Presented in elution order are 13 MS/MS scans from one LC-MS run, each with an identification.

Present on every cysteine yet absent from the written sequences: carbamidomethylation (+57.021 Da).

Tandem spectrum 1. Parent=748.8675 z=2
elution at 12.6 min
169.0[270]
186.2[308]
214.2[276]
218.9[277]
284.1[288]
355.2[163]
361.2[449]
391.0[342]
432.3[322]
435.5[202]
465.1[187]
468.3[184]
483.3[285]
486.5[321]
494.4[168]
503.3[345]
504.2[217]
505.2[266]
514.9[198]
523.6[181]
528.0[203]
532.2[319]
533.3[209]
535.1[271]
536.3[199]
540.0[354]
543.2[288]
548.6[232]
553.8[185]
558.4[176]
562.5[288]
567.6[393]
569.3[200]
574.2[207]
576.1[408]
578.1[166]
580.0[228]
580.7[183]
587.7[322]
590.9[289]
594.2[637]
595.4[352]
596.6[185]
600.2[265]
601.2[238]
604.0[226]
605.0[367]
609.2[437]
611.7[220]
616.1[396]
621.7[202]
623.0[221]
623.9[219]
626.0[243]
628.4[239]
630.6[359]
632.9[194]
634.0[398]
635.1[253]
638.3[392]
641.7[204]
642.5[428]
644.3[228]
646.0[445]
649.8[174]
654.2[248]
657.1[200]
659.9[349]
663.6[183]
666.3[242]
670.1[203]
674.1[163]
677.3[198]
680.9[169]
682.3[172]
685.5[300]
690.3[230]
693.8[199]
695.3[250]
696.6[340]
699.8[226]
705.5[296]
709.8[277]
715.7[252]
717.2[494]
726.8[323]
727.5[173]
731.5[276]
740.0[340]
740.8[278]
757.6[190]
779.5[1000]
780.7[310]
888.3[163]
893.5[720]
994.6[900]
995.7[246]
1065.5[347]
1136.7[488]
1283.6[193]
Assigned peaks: y2 (284.1), y3 (355.2), y5 (483.3), y7 (682.3), y8 (779.5), y9 (893.5), y10 (994.6), y11 (1065.5), y12 (1136.7), y13 (1283.6), y13^2+ (642.5), b2 (214.2), b3 (361.2), b4 (432.3), b5 (503.3), a2 (186.2), precursor-H2O^2+ (740.0), y8 iso1 (780.7), y10 iso1 (995.7)
Suggested sequence: NVM(+15.99)AATNPAQAGAHK
Conf.: 99%
Also possible: nothing close
Elemental formula: C61H101N21O21S
Explained intensity: 26%
Bond coverage: 10 of 14
Neutral mass: 1495.720 Da
Residues whose order the peaks leave open: N1-V2, A9-Q10, A11-G12, H14-K15

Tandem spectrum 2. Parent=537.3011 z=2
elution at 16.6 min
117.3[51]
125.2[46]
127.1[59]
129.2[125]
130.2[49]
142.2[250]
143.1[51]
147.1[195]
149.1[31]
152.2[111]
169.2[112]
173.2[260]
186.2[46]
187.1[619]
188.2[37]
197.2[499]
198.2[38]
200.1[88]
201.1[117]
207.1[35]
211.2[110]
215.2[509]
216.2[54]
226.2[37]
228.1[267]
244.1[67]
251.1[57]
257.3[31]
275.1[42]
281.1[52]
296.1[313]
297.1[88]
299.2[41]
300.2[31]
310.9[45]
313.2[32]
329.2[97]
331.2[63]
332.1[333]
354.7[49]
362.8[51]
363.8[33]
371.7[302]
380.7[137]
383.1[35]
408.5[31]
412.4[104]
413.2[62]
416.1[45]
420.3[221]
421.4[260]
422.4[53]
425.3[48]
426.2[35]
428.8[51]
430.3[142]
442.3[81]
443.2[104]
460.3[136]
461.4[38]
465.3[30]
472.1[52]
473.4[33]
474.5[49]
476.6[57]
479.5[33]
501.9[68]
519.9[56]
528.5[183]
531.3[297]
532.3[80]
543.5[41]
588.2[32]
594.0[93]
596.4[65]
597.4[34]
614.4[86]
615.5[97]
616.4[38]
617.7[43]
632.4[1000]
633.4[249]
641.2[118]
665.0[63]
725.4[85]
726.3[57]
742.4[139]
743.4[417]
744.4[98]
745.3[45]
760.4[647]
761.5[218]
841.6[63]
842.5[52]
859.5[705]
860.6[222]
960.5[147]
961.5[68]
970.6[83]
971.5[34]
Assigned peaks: y1 (147.1), y2 (275.1), y3 (332.1), y4 (460.3), y5 (531.3), y6 (632.4), y7 (760.4), y7^2+ (380.7), y8 (859.5), y8^2+ (430.3), y9 (960.5), b2 (215.2), b4 (442.3), b5 (543.5), b6 (614.4), b7 (742.4), y1-H2O (129.2), y4-NH3 (443.2), y7-NH3 (743.4), b2-H2O (197.2), b3-H2O (296.1), b4-NH3 (425.3), b6-H2O (596.4), b7-NH3 (725.4), a2 (187.1), precursor-H2O^2+ (528.5), y4 iso1 (461.4), y5 iso1 (532.3), y6 iso1 (633.4), y7-NH3 iso1 (744.4), y7 iso1 (761.5), y8 iso1 (860.6), y9 iso1 (961.5)
Suggested sequence: LTVQTAQGQK
Conf.: 99%
Also possible: nothing close
Elemental formula: C45H80N14O16
Explained intensity: 62%
Bond coverage: 9 of 9
Neutral mass: 1072.588 Da
Residues whose order the peaks leave open: none

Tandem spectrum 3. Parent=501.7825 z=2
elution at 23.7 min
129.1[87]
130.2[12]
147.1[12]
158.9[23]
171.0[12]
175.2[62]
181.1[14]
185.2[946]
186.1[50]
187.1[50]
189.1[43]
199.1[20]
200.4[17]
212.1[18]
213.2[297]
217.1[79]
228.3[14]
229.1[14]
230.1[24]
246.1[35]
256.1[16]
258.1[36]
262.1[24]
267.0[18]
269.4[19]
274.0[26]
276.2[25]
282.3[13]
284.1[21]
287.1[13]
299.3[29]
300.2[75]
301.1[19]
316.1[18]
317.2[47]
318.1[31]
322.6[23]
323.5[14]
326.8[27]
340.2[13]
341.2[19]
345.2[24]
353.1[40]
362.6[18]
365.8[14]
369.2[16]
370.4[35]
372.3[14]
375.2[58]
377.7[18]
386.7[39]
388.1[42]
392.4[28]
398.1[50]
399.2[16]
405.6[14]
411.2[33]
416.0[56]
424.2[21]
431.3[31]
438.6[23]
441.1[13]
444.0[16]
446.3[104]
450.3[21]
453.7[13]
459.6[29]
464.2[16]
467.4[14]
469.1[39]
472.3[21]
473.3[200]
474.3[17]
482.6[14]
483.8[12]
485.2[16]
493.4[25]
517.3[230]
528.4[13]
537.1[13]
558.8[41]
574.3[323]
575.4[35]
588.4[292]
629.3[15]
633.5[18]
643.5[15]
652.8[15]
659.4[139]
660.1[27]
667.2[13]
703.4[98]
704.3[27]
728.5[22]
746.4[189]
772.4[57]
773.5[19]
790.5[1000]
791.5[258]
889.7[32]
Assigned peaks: y1 (175.2), y3 (317.2), y5 (473.3), y6 (574.3), y7 (703.4), y8 (790.5), b2 (213.2), y8-H2O (772.4), b4-H2O (411.2), a2 (185.2), y5 iso1 (474.3), y6 iso1 (575.4), y7 iso1 (704.3), y8-H2O iso1 (773.5), y8 iso1 (791.5)
Suggested sequence: LVSETGVAAR
Conf.: 99%
Also possible: nothing close
Elemental formula: C42H75N13O15
Explained intensity: 53%
Bond coverage: 6 of 9
Neutral mass: 1001.550 Da
Residues whose order the peaks leave open: L1-V2, G6-V7

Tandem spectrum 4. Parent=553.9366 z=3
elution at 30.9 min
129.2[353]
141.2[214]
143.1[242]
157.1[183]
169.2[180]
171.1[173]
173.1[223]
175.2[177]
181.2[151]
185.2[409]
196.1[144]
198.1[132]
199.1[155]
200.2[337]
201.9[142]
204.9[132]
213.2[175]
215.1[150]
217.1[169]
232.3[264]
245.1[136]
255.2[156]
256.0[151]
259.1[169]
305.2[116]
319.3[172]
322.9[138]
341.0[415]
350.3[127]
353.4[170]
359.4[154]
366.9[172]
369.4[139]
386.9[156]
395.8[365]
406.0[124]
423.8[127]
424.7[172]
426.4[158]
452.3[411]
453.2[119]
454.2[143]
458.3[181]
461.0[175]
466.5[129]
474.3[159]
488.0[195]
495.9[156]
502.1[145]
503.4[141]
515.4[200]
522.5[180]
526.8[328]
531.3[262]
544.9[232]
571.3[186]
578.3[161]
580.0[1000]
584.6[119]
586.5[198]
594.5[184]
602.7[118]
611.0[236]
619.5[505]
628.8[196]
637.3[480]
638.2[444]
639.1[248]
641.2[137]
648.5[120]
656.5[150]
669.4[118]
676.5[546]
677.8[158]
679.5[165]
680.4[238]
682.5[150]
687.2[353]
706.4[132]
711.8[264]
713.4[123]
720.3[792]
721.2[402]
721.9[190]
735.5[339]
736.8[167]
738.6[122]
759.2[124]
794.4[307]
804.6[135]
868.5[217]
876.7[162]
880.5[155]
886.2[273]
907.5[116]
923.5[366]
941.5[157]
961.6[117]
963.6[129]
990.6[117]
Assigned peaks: y1 (175.2), y2 (232.3), y6 (619.5), y7 (676.5), y8^2+ (395.8), y9^2+ (452.3), y10 (990.6), y10^2+ (495.9), y11^2+ (531.3), y12^2+ (580.0), y13^2+ (637.3), b2 (217.1)
Suggested sequence: ESGIDPASLNGSGKDGR
Conf.: 99%
Also possible: nothing close
Elemental formula: C66H110N22O28
Explained intensity: 21%
Bond coverage: 11 of 16
Neutral mass: 1658.788 Da
Residues whose order the peaks leave open: E1-S2, G3-I4, S12-D15

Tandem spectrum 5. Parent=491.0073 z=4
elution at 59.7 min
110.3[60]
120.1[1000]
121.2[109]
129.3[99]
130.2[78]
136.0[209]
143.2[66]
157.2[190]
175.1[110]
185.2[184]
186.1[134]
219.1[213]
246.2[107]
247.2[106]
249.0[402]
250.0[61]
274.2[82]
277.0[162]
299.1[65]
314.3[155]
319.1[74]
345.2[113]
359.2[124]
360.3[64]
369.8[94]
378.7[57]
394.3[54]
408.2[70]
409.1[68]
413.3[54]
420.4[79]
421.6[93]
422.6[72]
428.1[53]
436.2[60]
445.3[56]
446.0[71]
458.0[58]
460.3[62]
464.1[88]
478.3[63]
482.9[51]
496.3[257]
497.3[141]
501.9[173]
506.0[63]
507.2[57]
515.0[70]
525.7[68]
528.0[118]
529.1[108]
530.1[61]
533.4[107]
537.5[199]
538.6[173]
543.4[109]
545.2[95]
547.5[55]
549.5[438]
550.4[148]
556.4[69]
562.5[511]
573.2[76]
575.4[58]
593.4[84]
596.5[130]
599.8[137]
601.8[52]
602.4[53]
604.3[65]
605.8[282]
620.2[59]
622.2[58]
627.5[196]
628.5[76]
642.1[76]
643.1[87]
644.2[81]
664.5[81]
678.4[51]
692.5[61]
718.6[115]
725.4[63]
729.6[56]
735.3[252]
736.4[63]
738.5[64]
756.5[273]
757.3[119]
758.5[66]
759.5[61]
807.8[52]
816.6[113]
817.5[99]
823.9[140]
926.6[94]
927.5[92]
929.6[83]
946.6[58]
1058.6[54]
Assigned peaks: y1 (175.1), y2 (246.2), y3 (359.2), y4 (496.3), y5 (627.5), y5^2+ (314.3), y6 (756.5), y8 (926.6), y8^2+ (464.1), y9^2+ (545.2), y15^3+ (562.5), b2 (277.0), b5 (575.4), b16^3+ (596.5), y1-H2O (157.2), y4-H2O (478.3), a2 (249.0), immonium F (120.1), immonium Y (136.0), y5 iso1 (628.5), y6 iso1 (757.3)
Suggested sequence: FEAARPSLYGLEMHLAR
Conf.: 99%
Also possible: nothing close
Elemental formula: C88H137N25O24S
Explained intensity: 37%
Bond coverage: 10 of 16
Neutral mass: 1960.000 Da
Residues whose order the peaks leave open: F1-E2, A3-R5, P6-L8, G10-L11

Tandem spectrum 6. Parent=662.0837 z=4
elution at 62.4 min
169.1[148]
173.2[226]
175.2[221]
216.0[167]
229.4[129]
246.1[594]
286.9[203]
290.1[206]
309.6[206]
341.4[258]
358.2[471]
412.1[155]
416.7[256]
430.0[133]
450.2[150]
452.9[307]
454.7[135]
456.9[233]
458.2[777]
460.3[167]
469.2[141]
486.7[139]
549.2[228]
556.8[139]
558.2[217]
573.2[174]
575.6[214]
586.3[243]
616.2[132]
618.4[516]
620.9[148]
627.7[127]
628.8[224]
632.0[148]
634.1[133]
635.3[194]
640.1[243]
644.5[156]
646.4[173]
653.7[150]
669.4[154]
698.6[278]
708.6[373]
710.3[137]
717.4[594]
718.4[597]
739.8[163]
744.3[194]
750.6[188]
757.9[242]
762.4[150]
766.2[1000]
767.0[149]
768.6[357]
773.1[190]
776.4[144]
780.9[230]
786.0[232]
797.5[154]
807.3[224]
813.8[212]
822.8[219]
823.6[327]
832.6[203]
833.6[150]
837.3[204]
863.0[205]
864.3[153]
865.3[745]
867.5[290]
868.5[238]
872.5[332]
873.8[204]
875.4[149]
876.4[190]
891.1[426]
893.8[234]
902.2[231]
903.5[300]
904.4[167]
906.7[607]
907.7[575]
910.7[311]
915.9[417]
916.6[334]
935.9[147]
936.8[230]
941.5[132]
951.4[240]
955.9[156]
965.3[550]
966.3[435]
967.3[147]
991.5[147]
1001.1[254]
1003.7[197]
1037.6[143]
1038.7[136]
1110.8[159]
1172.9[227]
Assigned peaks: y1 (175.2), y2 (246.1), y4 (458.2), y5 (618.4), y6 (717.4), y13^2+ (708.6), y14^2+ (766.2), b6 (646.4), b8^2+ (416.7), b9 (903.5), b13^2+ (644.5), b17^2+ (865.3), b18^2+ (915.9), b19^2+ (965.3), b9 iso1 (904.4)
Suggested sequence: RFAEAAEGAVLDGRDIGTVVCPDAR
Conf.: 99%
Also possible: nothing close
Elemental formula: C111H181N35O38S
Explained intensity: 27%
Bond coverage: 13 of 24
Neutral mass: 2644.306 Da
Residues whose order the peaks leave open: R1-A6, E7-G8, V10-L11, R14-G17, P22-D23

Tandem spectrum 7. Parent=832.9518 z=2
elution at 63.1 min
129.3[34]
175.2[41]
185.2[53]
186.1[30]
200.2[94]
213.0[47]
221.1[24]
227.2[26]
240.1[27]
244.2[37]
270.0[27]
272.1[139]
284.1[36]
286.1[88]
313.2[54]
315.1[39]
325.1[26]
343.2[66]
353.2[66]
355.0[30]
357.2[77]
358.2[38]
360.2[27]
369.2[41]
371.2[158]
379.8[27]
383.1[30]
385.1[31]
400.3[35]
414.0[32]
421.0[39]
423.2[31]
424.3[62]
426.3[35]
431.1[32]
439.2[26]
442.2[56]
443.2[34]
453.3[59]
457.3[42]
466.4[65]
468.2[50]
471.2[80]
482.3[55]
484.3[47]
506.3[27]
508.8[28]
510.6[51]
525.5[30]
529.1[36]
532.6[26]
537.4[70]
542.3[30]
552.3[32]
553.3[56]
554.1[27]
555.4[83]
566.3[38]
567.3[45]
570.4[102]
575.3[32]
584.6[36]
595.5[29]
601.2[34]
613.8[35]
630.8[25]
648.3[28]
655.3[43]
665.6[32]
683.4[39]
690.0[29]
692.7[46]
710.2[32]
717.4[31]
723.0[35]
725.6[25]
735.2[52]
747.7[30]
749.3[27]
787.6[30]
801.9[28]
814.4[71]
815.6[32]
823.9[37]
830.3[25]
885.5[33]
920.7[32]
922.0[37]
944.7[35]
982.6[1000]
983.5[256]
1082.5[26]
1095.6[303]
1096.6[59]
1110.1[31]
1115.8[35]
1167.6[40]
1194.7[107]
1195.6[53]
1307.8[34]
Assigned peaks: y1 (175.2), y7 (717.4), y8 (814.4), y9 (885.5), y10 (982.6), y11 (1095.6), y12 (1194.7), y13 (1307.8), b2 (200.2), b6 (570.4), b7 (683.4), y2-H2O (272.1), y3-H2O (343.2), b5-H2O (453.3), b6-H2O (552.3), b6-NH3 (553.3), a6 (542.3), b6-NH3 iso1 (554.1), y8 iso1 (815.6), y10 iso1 (983.5), y11 iso1 (1096.6), y12 iso1 (1195.6)
Suggested sequence: AQSALVLPAPAGVEADR
Conf.: 99%
Also possible: nothing close
Elemental formula: C72H121N21O24
Explained intensity: 46%
Bond coverage: 9 of 16
Neutral mass: 1663.889 Da
Residues whose order the peaks leave open: A1-Q2, S3-A4, A11-D16

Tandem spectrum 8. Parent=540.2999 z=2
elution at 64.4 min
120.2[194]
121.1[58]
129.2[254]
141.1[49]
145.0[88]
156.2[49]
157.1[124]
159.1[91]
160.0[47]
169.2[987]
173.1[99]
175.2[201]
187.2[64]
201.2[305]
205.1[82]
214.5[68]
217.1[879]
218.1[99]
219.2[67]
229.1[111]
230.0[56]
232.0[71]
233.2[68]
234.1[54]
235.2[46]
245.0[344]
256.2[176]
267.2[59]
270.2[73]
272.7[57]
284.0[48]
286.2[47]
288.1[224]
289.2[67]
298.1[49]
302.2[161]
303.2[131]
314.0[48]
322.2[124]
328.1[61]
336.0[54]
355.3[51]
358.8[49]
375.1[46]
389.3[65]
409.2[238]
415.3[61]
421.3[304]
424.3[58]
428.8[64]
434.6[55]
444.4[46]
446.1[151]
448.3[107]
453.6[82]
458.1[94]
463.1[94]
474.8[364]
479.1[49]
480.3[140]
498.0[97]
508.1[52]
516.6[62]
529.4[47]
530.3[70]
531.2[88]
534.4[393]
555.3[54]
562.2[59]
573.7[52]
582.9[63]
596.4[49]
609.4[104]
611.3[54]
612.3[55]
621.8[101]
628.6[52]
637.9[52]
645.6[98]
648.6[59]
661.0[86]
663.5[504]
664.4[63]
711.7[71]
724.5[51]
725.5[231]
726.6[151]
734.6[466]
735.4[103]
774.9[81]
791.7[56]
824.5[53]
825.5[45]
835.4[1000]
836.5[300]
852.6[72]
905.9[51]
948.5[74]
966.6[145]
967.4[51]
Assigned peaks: y1 (175.2), y2 (322.2), y3 (421.3), y4 (534.4), y5 (663.5), y6 (734.6), y7 (835.4), y8 (966.6), b2 (245.0), y1-H2O (157.1), y8-H2O (948.5), a2 (217.1), a4 (389.3), immonium F (120.2), y5 iso1 (664.4), y6 iso1 (735.4), y7 iso1 (836.5), y8 iso1 (967.4)
Suggested sequence: LMTAEIVFR
Conf.: 99%
Also possible: nothing close
Elemental formula: C49H82N12O13S
Explained intensity: 40%
Bond coverage: 8 of 8
Neutral mass: 1078.585 Da
Residues whose order the peaks leave open: none

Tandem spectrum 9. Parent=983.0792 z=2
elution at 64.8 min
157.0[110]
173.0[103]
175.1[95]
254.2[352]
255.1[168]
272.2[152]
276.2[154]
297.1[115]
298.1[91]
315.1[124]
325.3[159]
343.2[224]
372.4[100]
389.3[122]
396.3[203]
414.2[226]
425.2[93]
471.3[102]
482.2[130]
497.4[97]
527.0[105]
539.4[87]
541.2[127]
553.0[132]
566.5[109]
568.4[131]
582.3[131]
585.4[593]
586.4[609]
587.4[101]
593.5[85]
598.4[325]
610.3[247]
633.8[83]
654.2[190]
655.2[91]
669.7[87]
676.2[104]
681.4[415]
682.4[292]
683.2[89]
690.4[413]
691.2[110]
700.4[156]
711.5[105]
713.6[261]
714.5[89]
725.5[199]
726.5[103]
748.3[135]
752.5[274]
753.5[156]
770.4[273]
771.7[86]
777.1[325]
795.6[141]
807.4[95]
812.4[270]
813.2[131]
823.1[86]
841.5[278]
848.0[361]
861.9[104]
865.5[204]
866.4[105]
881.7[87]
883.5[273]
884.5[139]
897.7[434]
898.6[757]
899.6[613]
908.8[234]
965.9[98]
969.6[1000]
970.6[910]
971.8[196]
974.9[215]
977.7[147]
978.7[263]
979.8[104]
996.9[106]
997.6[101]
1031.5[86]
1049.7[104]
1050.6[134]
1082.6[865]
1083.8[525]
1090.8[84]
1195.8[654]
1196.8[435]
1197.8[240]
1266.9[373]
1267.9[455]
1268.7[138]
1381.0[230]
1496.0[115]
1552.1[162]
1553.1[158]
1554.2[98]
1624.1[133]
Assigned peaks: y1 (175.1), y2 (276.2), y3 (389.3), y5 (585.4), y6 (713.6), y7 (841.5), y8 (898.6), y9 (969.6), y10 (1082.6), y11 (1195.8), y11^2+ (598.4), y12 (1266.9), y13^2+ (690.4), y15 (1552.1), y17^2+ (848.0), b2 (173.0), b3 (272.2), b4 (343.2), b5 (414.2), b6 (471.3), b7 (586.4), b9 (770.4), b10 (883.5), b3-H2O (254.2), b4-H2O (325.3), b5-H2O (396.3), b8-H2O (681.4), b9-H2O (752.5), b10-H2O (865.5), a4 (315.1), y5-NH3 or b7-H2O (568.4), b7 iso1 (587.4), y6 iso1 (714.5), b9-H2O iso1 (753.5), b10-H2O iso1 (866.4), b10 iso1 (884.5), y10 iso1 (1083.8), y11 iso1 (1196.8), y15 iso1 (1553.1)
Suggested sequence: ATVAAGDLALIAGQKPVITR
Conf.: 99%
Also possible: nothing close
Elemental formula: C87H153N25O26
Explained intensity: 54%
Bond coverage: 17 of 19
Neutral mass: 1964.144 Da
Residues whose order the peaks leave open: A1-T2, P16-V17

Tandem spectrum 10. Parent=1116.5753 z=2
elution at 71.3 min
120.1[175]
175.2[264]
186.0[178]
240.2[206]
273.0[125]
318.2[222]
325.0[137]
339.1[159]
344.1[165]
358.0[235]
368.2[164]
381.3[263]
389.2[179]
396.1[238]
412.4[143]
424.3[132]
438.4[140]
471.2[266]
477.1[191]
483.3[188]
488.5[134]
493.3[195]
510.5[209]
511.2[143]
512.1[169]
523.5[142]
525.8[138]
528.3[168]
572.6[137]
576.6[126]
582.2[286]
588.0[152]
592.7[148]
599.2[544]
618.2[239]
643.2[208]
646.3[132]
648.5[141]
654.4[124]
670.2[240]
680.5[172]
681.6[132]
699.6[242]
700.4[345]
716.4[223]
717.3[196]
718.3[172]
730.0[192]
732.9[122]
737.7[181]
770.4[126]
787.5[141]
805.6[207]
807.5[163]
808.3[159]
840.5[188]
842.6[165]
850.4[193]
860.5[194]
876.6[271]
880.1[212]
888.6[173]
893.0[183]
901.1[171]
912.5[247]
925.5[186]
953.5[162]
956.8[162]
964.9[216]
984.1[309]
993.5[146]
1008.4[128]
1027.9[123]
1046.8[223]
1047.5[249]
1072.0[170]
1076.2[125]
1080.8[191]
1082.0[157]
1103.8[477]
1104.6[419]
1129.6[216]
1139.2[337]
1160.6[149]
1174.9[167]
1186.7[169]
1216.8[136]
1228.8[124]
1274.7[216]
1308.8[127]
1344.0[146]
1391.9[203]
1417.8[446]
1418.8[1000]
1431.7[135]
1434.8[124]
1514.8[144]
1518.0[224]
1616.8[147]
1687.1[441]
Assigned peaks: y1 (175.2), y8 (805.6), y9 (876.6), y11 (1046.8), y12 (1103.8), y13 (1216.8), y16 (1417.8), y19 (1687.1), b8 (716.4), b13 (1129.6), b14 (1186.7), b18 (1514.8), y7-H2O (700.4), b6-H2O (528.3), b7-H2O (599.2), b8-NH3 (699.6), a9 or y8-H2O (787.5), y12 iso1 (1104.6)
Suggested sequence: SQGSSVAVVGSGLGGLASACVAAAR
Conf.: 99%
Also possible: nothing close
Elemental formula: C91H158N30O33S
Explained intensity: 25%
Bond coverage: 10 of 24
Neutral mass: 2231.136 Da
Residues whose order the peaks leave open: S1-V6, A7-V8, G10-G12, G15-L16, A19-A24

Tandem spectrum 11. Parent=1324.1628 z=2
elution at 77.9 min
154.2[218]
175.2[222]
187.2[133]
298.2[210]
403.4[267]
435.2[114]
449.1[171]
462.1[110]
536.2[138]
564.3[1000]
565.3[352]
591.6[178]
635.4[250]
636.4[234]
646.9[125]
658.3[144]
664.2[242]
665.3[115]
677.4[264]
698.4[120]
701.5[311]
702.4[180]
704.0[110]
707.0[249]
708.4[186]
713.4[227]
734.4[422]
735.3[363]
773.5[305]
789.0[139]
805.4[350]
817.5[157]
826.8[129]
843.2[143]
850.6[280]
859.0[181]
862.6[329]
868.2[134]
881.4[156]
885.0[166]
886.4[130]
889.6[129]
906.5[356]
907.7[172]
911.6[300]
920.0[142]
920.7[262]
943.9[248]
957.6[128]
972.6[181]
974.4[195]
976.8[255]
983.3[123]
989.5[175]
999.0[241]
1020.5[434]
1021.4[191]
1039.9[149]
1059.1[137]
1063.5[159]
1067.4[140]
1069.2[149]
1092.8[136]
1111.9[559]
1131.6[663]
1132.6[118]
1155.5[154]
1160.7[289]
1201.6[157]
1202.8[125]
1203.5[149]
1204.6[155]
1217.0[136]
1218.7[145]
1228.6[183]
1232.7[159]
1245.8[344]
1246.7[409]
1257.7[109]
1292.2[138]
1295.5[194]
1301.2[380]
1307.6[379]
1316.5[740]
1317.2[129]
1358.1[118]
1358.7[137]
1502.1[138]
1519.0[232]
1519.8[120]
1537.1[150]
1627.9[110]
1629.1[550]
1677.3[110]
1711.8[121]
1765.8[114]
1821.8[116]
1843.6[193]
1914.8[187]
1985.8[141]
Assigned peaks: y1 (175.2), y3 (403.4), y6 (701.5), y9 (972.6), y12 (1245.8), y13 (1358.7), y16 (1627.9), y19^2+ (957.6), b5 (564.3), b7 (734.4), b8 (805.4), b9 (906.5), b10 (1020.5), b12 (1218.7), y12-NH3 (1228.6), y17-H2O^2+ (862.6), b12-NH3 (1201.6), a6 (635.4), b5 iso1 (565.3), y6 iso1 (702.4), b10 iso1 (1021.4), b12-NH3 iso1 (1202.8)
Suggested sequence: (-17.03)-QIAMHVAATNPTALDASGVDQAVVER
Conf.: 99%
Also possible: nothing close
Elemental formula: C112H183N33O39S
Explained intensity: 28%
Bond coverage: 12 of 25
Neutral mass: 2646.311 Da
Residues whose order the peaks leave open: Q1-H5, V6-A7, P11-T12, D15-S17, G18-D20, Q21-V23, V24-E25

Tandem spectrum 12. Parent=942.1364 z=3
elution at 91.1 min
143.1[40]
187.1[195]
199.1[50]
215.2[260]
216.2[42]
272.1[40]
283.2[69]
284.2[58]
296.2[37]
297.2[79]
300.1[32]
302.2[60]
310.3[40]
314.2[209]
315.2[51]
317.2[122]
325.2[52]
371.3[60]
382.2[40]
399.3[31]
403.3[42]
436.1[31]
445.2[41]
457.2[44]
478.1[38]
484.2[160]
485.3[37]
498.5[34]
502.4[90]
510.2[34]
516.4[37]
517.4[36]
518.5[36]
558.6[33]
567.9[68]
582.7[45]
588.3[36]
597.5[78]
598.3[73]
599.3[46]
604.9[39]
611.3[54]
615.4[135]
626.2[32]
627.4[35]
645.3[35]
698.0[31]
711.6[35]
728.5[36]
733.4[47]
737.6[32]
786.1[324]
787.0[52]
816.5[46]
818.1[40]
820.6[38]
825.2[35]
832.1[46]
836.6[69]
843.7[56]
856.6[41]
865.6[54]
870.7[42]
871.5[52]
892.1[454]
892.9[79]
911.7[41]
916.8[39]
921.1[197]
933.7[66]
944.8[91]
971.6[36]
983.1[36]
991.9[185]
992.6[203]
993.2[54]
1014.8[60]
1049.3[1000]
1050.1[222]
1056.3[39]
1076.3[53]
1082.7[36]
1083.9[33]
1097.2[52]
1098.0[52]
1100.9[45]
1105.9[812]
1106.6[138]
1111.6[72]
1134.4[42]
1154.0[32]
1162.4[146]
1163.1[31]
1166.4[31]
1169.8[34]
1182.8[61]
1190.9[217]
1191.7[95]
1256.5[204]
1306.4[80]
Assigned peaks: y3 (317.2), y6 (588.3), y15^2+ (786.1), y17^2+ (892.1), y19^2+ (991.9), y20^2+ (1049.3), y21^2+ (1105.9), y22^2+ (1162.4), y23^2+ (1190.9), y24^2+ (1256.5), b2 (215.2), b3 (314.2), b5 (502.4), b6 (615.4), b7 (728.5), b3-H2O (296.2), a2 (187.1)
Suggested sequence: TLVMGILNVTPDSFSDGGRFEGVDAAR
Conf.: 99%
Also possible: nothing close
Elemental formula: C122H194N34O41S
Explained intensity: 49%
Bond coverage: 11 of 26
Neutral mass: 2823.387 Da
Residues whose order the peaks leave open: T1-L2, V9-T10, P11-D12, S13-E21, G22-D24, A25-R27

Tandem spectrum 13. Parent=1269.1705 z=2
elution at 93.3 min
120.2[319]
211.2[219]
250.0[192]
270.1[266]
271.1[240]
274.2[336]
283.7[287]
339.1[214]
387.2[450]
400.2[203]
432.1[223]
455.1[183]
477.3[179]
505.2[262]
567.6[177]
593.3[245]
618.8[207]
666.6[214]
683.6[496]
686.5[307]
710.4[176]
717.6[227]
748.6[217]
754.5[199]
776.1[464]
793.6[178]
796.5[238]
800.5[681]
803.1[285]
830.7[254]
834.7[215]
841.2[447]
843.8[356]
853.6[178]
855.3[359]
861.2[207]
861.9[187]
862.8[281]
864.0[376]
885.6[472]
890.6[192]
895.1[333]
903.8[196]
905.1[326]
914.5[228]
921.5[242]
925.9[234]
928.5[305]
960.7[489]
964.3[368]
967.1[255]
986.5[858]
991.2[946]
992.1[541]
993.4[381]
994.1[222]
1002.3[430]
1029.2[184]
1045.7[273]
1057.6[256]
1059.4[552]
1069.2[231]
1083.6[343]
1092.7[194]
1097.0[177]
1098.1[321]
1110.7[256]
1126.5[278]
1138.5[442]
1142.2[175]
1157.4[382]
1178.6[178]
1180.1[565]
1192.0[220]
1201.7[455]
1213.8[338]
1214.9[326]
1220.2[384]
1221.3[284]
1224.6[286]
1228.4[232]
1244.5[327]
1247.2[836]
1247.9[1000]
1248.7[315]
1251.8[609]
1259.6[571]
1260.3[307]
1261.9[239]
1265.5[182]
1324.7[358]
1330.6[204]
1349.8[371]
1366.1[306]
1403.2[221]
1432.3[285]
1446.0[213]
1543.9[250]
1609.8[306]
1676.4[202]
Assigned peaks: y2 (274.2), y3 (387.2), y6 (686.5), y8 (928.5), y9 (1057.6), y10 (1213.8), y15^2+ (864.0), y16^2+ (914.5), y17^2+ (964.3), b7 (710.4), b13 (1324.7), b15 (1609.8), b6-H2O (593.3), b9-H2O (890.6), precursor-H2O^2+ (1260.3), y10 iso1 (1214.9)
Suggested sequence: AAPIEEVTPGMIDREIEAVELVR
Conf.: 99%
Also possible: nothing close
Elemental formula: C110H185N29O37S
Explained intensity: 15%
Bond coverage: 9 of 22
Neutral mass: 2536.326 Da
Residues whose order the peaks leave open: A1-E6, P9-D13, I16-E17, A18-E20, V22-R23

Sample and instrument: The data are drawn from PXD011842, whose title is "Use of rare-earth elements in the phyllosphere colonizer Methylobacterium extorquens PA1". Derived from Methylorubrum extorquens PA1. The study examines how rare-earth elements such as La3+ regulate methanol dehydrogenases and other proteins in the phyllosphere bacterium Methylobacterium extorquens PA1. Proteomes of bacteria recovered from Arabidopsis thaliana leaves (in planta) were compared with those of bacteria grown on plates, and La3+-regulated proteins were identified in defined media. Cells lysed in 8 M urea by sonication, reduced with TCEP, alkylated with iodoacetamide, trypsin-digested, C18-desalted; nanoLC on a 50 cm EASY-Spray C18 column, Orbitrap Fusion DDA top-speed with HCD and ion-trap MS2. Experimental condition: strain: PA1; material: bacterial cells. Peptides were generated by digestion with trypsin. Fragmentation was carried out by HCD, with Orbitrap Fusion as the instrument. Expect fragment mass errors of up to 0.5 m/z.